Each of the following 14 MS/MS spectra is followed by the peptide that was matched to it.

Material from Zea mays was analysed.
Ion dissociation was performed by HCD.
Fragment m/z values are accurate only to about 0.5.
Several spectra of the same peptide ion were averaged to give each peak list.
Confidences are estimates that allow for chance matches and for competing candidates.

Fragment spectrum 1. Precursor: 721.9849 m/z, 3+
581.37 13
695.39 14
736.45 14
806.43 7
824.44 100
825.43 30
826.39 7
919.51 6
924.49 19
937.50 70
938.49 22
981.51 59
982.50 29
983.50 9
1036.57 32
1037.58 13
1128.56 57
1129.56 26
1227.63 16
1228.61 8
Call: HAGEGEGGEIVFGGMDSSHYK, probability 0.90
Modifications: none
Molecular formula: C92H134N26O33S
Residues whose order the peaks leave open: H1-E6, G14-M15, D16-K21
Peak labels:
y6	736.45
y8 +GM	924.49
y9 +G	981.51
y10 +F	1128.56
y11 +V	1227.63
b6	581.37
b8 +GG	695.39
b9 +E	824.44
b10 +I	937.50
b11 +V	1036.57
b9-H2O	806.43
b9+i	825.43
b10+i	938.49
y9+i	982.50
b11+i	1037.58
y10+i	1129.56
y11+i	1228.61

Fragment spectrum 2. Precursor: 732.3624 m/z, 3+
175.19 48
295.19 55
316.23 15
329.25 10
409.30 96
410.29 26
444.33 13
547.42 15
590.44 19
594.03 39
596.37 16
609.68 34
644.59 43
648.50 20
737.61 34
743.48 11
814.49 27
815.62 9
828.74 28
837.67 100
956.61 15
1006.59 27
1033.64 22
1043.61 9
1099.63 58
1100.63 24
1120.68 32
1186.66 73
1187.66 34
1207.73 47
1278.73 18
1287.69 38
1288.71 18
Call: FFNIISDATSGSSLHNITDR, probability 0.90
Modifications: none
Molecular formula: C95H147N27O33
Residues whose order the peaks leave open: I5-S6, D7-A8, G11-D19
Peak labels:
y1 +R	175.19
y10	1099.63
y11 +S	1186.66
y11²⁺	594.03
y12 +T	1287.69
y12²⁺	644.59
y14²⁺ +DA	737.61
y16²⁺ +IS	837.67
y17³⁺ +I	596.37
b2 +FF	295.19
b3 +N	409.30
b3+i	410.29
y10+i	1100.63
y11+i	1187.66
y12+i	1288.71

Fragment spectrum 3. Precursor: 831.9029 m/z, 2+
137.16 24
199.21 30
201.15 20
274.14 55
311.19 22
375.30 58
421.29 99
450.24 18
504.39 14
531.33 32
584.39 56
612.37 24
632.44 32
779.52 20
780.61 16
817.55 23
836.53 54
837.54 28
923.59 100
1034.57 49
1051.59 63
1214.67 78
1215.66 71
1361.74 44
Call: GPFFYQSGFSVAMPK, probability 0.99
Modifications: none
Molecular formula: C80H111N17O20S
Residues whose order the peaks leave open: G1-F3, S10-A12, M13-K15
Peak labels:
y3 +MPK	375.30
y6 +SVA	632.44
y7 +F	779.52
y8 +G	836.53
y9 +S	923.59
y10 +Q	1051.59
y11 +Y	1214.67
y12 +F	1361.74
b5	612.37
y10-NH3	1034.57
b2-H2O	137.16
a3	274.14
a4	421.29
a5	584.39
y8+i	837.54
y11+i	1215.66

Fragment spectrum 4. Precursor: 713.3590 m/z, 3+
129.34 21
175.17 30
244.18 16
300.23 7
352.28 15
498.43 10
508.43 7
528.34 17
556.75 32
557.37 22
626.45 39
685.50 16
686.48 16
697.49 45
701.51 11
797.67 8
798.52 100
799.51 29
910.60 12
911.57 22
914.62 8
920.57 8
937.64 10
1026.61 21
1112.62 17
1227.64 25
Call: IGLWGGQGGSAQDITAEQPPR, probability 0.90
Modifications: none
Molecular formula: C92H144N28O31
Residues whose order the peaks leave open: I1-G8, G9-Q12, E17-P20
Peak labels:
y1 +R	175.17
y5	626.45
y6 +A	697.49
y7 +T	798.52
y8 +I	911.57
y9 +D	1026.61
y13²⁺	685.50
b12	1112.62
b12²⁺	556.75
b13 +D	1227.64
y3-NH3	352.28
y16-H2O²⁺	797.67
y7+i	799.51

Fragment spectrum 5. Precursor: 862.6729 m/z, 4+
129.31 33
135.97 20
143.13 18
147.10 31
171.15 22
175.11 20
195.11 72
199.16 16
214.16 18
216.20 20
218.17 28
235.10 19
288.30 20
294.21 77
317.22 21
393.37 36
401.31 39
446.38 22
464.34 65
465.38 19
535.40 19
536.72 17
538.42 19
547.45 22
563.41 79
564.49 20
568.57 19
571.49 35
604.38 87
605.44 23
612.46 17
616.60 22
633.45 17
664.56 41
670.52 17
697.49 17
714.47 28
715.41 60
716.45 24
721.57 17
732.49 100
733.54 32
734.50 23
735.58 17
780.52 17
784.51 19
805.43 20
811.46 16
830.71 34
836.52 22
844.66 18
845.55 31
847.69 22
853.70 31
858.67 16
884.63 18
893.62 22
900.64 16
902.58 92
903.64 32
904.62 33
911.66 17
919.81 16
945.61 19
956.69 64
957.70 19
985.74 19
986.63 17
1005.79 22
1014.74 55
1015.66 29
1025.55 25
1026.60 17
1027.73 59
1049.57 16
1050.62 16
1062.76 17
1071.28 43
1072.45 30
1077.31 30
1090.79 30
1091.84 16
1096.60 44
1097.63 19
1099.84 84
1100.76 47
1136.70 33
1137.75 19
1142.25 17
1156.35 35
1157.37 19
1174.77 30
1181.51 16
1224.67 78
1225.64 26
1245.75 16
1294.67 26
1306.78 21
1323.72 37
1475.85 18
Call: GHVVAVTGDGTN(+0.98)DAPALHEADIGLSM(+15.99)GIQGTEVAK, probability 0.99
Modifications: deamidation on N12 and oxidation on M26
Molecular formula: C145H235N41O54S
Residues whose order the peaks leave open: G1-H2, T11-D13, P15-I22, G23-L24
Peak labels:
y1 +K	147.10
y2 +A	218.17
y3 +V	317.22
y4 +E	446.38
y5 +T	547.45
y6 +G	604.38
y7 +Q	732.49
y8 +I	845.55
y9 +G	902.58
y10 +M(+15.99)	1049.57
y11 +S	1136.70
y13 +GL	1306.78
y21²⁺	1077.31
b2 +GH	195.11
b3 +V	294.21
b4 +V	393.37
b5 +A	464.34
b6 +V	563.41
b7 +T	664.56
b8 +G	721.57
b9 +D	836.52
b10 +G	893.62
b13 +TN(+0.98)D	1224.67
y7-H2O	714.47
b22-H2O²⁺	1062.76
a6	535.40
b5+i	465.38
b6+i	564.49
y6+i	605.44
y7+i	733.54
y9+i	903.64
y11+i	1137.75
b13+i	1225.64

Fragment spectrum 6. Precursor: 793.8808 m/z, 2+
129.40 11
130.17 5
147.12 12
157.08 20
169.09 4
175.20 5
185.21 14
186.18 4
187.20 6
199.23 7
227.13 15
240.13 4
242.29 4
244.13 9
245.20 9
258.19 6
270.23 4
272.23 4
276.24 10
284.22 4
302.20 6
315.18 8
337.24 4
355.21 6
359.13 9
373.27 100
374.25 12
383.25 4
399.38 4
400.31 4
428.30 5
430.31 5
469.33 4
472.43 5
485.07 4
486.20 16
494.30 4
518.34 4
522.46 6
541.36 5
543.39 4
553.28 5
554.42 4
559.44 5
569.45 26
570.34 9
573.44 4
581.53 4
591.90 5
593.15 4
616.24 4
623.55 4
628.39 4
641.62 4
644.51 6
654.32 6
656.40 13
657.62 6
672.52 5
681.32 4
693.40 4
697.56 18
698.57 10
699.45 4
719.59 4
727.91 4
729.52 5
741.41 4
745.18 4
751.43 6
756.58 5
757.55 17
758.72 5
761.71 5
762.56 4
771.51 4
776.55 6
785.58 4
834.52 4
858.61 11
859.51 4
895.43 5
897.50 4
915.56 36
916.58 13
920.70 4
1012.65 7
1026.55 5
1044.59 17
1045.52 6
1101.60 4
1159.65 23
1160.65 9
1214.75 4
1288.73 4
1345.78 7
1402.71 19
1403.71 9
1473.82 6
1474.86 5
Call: IAGGEDEGTTSPVPEK, probability 0.99
Modifications: none
Molecular formula: C66H107N17O28
Residues whose order the peaks leave open: none
Peak labels:
y1 +K	147.12
y2 +E	276.24
y3 +P	373.27
y4 +V	472.43
y5 +P	569.45
y6 +S	656.40
y7 +T	757.55
y8 +T	858.61
y9 +G	915.56
y10 +E	1044.59
y11 +D	1159.65
y12 +E	1288.73
y13 +G	1345.78
y14 +G	1402.71
y15 +A	1473.82
b2 +IA	185.21
b3 +G	242.29
b5 +GE	428.30
b6 +D	543.39
b8 +EG	729.52
b13	1214.75
y2-H2O	258.19
y3-H2O	355.21
y9-H2O	897.50
y10-H2O	1026.55
b7-H2O	654.32
a2	157.08
y3+i	374.25
y5+i	570.34
y7+i	758.72
y8+i	859.51
y9+i	916.58
y10+i	1045.52
y11+i	1160.65
y14+i	1403.71
y15+i	1474.86

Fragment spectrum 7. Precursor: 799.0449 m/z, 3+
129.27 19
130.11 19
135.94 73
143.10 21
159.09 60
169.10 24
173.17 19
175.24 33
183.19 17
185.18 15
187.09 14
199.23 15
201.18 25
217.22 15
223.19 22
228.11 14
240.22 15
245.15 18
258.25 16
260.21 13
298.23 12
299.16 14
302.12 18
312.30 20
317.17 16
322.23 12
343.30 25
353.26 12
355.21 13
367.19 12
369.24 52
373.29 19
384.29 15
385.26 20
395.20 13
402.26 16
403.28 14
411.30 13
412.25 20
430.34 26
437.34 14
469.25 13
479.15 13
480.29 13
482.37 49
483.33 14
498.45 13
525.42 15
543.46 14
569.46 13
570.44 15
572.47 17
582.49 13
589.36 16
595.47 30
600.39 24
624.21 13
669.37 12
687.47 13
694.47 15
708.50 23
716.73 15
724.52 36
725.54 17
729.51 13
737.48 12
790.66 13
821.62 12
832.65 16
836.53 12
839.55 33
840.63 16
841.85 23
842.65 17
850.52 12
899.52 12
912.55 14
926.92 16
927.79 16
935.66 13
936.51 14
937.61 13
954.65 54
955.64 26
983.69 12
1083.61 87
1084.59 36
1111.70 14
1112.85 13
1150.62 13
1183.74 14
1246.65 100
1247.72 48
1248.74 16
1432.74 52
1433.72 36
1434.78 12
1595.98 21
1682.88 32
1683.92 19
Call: IGGDSLGISYWYEDDEILGHR, probability 0.99
Modifications: none
Molecular formula: C107H155N27O36
Residues whose order the peaks leave open: I1-D4, S9-Y10
Peak labels:
y1 +R	175.24
y2 +H	312.30
y3 +G	369.24
y3²⁺	185.18
y4 +L	482.37
y5 +I	595.47
y6 +E	724.52
y7 +D	839.55
y8 +D	954.65
y9 +E	1083.61
y10 +Y	1246.65
y10²⁺	624.21
y11 +W	1432.74
y13 +SY	1682.88
y13²⁺	841.85
y15²⁺ +GI	926.92
y16²⁺ +L	983.69
b4	343.30
b5 +S	430.34
b6 +L	543.46
b7 +G	600.39
b15²⁺	836.53
y8-H2O	936.51
b5-H2O	412.25
a5	402.26
imm(W)	159.09
y4+i	483.33
y6+i	725.54
y7+i	840.63
y8+i	955.64
y10+i	1247.72
y11+i	1433.72
y13+i	1683.92

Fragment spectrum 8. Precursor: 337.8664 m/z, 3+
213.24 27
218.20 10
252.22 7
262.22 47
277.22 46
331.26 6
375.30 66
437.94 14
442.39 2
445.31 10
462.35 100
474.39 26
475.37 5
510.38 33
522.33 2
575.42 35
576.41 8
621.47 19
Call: HRPFVLSR, probability 0.99
Modifications: none
Molecular formula: C46H74N16O10
Residues whose order the peaks leave open: R2-P3, S7-R8
Peak labels:
y2 +SR	262.22
y3 +L	375.30
y4 +V	474.39
y5 +F	621.47
y7²⁺ +RP	437.94
b5³⁺	213.24
b2-NH3	277.22
y4+i	475.37

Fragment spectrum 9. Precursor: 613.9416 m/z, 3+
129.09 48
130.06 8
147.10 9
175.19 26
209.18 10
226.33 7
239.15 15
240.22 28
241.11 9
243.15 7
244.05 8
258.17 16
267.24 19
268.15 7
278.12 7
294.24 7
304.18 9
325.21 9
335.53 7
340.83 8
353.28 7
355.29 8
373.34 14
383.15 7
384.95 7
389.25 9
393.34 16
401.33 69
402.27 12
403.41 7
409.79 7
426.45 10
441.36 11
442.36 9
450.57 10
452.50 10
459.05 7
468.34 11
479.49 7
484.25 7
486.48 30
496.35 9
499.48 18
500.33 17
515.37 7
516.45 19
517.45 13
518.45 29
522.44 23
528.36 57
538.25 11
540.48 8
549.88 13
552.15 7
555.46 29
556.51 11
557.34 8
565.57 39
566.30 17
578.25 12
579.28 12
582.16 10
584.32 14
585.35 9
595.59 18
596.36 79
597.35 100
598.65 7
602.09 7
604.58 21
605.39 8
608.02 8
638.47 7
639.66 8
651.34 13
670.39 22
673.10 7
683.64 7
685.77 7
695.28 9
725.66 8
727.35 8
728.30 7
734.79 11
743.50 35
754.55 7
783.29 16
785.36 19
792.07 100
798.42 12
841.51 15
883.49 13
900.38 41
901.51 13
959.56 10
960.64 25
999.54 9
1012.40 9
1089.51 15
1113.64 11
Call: KEPPSTSNVDDDNHER, probability 0.99
Modifications: none
Molecular formula: C73H114N24O32
Residues whose order the peaks leave open: K1-E2, P4-S5
Peak labels:
y1 +R	175.19
y2 +E	304.18
y3 +H	441.36
y4 +N	555.46
y5 +D	670.39
y6 +D	785.36
y6²⁺	393.34
y7 +D	900.38
y8 +V	999.54
y9 +N	1113.64
y10³⁺ +S	401.33
y11²⁺ +T	651.34
y13²⁺ +PS	743.50
y14²⁺ +P	792.07
b2 +KE	258.17
b3 +P	355.29
b7	727.35
b8 +N	841.51
b10²⁺ +VD	528.36
y4-NH3	538.25
b2-H2O	240.22
precursor-H2O³⁺	608.02
y4+i	556.51
y7+i	901.51

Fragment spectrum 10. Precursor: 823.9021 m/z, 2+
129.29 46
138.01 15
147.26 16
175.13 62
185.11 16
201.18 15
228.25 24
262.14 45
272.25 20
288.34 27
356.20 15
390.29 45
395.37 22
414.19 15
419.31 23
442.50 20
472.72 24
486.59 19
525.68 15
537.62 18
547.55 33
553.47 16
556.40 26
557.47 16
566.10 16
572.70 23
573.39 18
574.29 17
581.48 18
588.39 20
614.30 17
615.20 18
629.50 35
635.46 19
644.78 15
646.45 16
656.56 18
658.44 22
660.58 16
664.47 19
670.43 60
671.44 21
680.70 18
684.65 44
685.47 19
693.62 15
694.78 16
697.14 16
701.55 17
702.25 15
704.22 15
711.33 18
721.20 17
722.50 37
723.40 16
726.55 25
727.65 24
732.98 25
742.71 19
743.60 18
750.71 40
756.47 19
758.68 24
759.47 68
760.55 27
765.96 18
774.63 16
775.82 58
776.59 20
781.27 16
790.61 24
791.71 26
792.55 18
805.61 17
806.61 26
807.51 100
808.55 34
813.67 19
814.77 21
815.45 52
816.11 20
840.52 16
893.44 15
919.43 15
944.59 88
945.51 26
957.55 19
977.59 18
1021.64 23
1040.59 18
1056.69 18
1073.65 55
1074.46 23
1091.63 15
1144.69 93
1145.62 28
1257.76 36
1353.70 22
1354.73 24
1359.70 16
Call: FNQLAEHHNHMLR, probability 0.99
Modifications: none
Molecular formula: C71H107N25O19S
Residues whose order the peaks leave open: none
Peak labels:
y1 +R	175.13
y2 +L	288.34
y3 +M	419.31
y5 +NH	670.43
y6 +H	807.51
y7 +H	944.59
y8 +E	1073.65
y9 +A	1144.69
y10 +L	1257.76
y10²⁺	629.50
y11²⁺ +Q	693.62
y12²⁺ +N	750.71
b2 +FN	262.14
b3 +Q	390.29
b7	840.52
b8 +H	977.59
b9 +N	1091.63
b11 +HM	1359.70
y4 or b5-H2O	556.40
y5+i	671.44
y6+i	808.55
y7+i	945.51
y8+i	1074.46
y9+i	1145.62

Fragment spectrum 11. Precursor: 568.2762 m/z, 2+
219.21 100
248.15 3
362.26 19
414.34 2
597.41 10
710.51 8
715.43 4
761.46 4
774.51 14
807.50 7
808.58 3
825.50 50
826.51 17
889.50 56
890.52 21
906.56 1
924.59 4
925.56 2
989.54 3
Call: FVDLTM(+15.99)EHK, probability 0.90
Modifications: oxidation on M6
Molecular formula: C50H78N12O16S
Residues whose order the peaks leave open: F1-V2, L4-H8
Peak labels:
y6	774.51
y7 +D	889.50
b3 +FVD	362.26
b8	989.54
a2	219.21
y7+i	890.52

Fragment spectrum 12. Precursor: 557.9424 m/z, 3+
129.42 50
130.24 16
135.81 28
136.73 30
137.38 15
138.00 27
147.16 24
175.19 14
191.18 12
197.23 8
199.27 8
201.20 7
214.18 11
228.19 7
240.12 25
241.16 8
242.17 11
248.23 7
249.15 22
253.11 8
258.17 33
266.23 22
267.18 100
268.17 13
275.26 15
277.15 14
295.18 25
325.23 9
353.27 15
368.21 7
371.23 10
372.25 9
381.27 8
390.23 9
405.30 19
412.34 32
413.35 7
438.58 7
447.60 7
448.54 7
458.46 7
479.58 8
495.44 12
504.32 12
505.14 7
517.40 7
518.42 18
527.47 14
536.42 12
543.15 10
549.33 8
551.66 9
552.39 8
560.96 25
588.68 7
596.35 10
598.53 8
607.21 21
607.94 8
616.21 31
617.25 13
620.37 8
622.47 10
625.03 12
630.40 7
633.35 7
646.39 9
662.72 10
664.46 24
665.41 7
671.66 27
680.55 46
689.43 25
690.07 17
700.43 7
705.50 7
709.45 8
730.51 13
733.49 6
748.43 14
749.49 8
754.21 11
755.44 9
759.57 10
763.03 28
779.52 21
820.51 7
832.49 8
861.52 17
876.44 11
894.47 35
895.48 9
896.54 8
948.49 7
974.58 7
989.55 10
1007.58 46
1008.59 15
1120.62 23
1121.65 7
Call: FFEQILDDHDHKK, probability 0.99
Modifications: none
Molecular formula: C76H110N20O23
Residues whose order the peaks leave open: none
Peak labels:
y1 +K	147.16
y2 +K	275.26
y3 +H	412.34
y4 +D	527.47
y5 +H	664.46
y6 +D	779.52
y7 +D	894.47
y8 +L	1007.58
y8²⁺	504.32
y9 +I	1120.62
y9²⁺	560.96
y10²⁺ +Q	625.03
y11²⁺ +E	689.43
y12²⁺ +F	763.03
b2 +FF	295.18
b5 +EQI	665.41
y5-H2O	646.39
y11-H2O²⁺	680.55
b2-H2O	277.15
a2	267.18
y7-H2O or b7-NH3	876.44
y3+i	413.35
y7+i	895.48
y9+i	1121.65

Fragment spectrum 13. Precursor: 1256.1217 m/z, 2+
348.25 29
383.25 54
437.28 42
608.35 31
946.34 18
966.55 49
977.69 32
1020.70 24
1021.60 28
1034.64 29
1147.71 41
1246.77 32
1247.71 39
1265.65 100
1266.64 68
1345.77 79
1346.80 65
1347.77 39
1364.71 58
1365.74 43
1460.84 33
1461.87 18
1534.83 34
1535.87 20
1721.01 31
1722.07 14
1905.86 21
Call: HDLAAVLADAGIVPSDTDTYPVDR, probability 0.90
Modifications: none
Molecular formula: C109H171N29O39
Residues whose order the peaks leave open: H1-A4, A5-A8, D9-A10, P14-D16, T17-R24
Peak labels:
y8	966.55
y11 +PSD	1265.65
y12 +V	1364.71
y14 +GI	1534.83
y16 +DA	1721.01
b4	437.28
b10	977.69
b11 +G	1034.64
b12 +I	1147.71
b13 +V	1246.77
b3-H2O	348.25
y11+i	1266.64
y12+i	1365.74
y14+i	1535.87
y16+i	1722.07

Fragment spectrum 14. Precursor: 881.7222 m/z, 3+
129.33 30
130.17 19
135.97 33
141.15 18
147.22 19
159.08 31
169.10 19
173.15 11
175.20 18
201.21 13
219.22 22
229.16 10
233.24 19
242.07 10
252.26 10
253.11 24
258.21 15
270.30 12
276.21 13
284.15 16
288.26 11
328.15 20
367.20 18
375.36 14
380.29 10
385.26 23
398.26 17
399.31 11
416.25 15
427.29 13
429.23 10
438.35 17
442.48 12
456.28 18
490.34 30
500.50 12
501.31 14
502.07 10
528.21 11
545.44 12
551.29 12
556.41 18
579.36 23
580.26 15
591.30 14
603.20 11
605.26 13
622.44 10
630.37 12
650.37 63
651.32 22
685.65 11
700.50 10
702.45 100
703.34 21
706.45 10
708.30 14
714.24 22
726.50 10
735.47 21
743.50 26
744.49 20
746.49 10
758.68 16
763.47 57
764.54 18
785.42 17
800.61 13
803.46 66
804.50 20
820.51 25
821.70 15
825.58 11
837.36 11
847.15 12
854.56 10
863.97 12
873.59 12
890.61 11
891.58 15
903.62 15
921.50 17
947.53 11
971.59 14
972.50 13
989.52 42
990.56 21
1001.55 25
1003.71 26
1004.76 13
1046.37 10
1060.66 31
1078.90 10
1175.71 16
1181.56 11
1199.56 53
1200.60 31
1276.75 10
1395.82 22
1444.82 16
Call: HDYYAIGTYDPATDAWTPDDVEK, probability 0.99
Modifications: none
Molecular formula: C119H163N27O42
Residues whose order the peaks leave open: H1-D2, Y9-D10, P11-A12, T13-D14
Peak labels:
y1 +K	147.22
y2 +E	276.21
y3 +V	375.36
y4 +D	490.34
y5 +D	605.26
y6 +P	702.45
y7 +T	803.46
y8 +W	989.52
y9 +A	1060.66
y11 +TD	1276.75
y13 +PA	1444.82
b2 +HD	253.11
b3 +Y	416.25
b4 +Y	579.36
b5 +A	650.37
b6 +I	763.47
b7 +G	820.51
b8 +T	921.50
b10 +YD	1199.56
y2-H2O	258.21
b3-H2O	398.26
b10-H2O	1181.56
a4	551.29
b17²⁺ or y8-H2O	971.59
y10 or b21-H2O²⁺	1175.71
imm(W)	159.08
b5+i	651.32
y6+i	703.34
b6+i	764.54
y7+i	804.50
b7+i	821.70
y8+i	990.56
b10+i	1200.60